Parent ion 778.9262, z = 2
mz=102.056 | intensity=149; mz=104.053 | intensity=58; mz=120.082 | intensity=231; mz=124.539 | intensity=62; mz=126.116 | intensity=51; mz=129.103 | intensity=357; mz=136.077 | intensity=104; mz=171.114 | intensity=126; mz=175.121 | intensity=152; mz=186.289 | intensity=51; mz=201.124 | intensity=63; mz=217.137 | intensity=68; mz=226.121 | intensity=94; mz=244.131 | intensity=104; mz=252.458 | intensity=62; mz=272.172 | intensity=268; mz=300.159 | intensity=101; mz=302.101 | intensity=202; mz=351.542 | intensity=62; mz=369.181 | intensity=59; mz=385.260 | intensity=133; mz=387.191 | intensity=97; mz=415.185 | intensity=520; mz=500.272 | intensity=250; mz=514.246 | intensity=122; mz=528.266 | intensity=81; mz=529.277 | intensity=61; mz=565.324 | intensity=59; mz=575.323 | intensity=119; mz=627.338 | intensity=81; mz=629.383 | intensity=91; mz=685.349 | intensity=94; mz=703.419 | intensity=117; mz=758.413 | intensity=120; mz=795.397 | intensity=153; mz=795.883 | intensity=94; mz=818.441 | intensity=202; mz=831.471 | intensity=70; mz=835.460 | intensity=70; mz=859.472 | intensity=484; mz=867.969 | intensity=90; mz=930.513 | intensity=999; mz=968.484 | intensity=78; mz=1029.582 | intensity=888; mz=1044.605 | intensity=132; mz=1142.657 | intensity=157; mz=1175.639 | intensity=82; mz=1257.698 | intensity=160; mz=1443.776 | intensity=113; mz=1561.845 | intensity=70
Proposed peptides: {"IGEDIVATEMILPR": "99%"}
Monoisotopic mass: 1555.8280 Da
Precursor error: +6.3 ppm
Matched intensity: 65%
Cleavages seen: 12 of 13
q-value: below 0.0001
Protein match: Molybdopterin molybdenumtransferase (C3Y92_15530, A0A4V0YR49)
Location: 133-146
Precursor neutral mass: 1555.838 Da
Order not fixed by the main ion series: M10-I11
Assignments:
930.51: y8
1029.58: y9
415.19: b4
859.47: y7
272.17: y2
500.27: a5
302.10: internal-GED
1257.70: y11
1142.66: y10
175.12: y1
102.06: imm. E
385.26: y3
171.11: b2
758.41: y6
1443.78: y13
300.16: b3
387.19: a4
685.35: y12-NH3++
629.38: y5
528.27: b5
627.34: b6
104.05: imm. M

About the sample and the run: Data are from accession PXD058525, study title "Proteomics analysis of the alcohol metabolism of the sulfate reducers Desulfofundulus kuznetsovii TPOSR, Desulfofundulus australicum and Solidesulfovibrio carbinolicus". Recorded for this sample: material: cells; genotype: wild type; treatment: electron donor: ethanol; dose: 20 mM; medium: sulfate basal medium with cobalt and vitamin B12; time: mid-exponential phase. Digestion was done with trypsin. The spectra come from Orbitrap Exploris 480, and fragmentation was by HCD.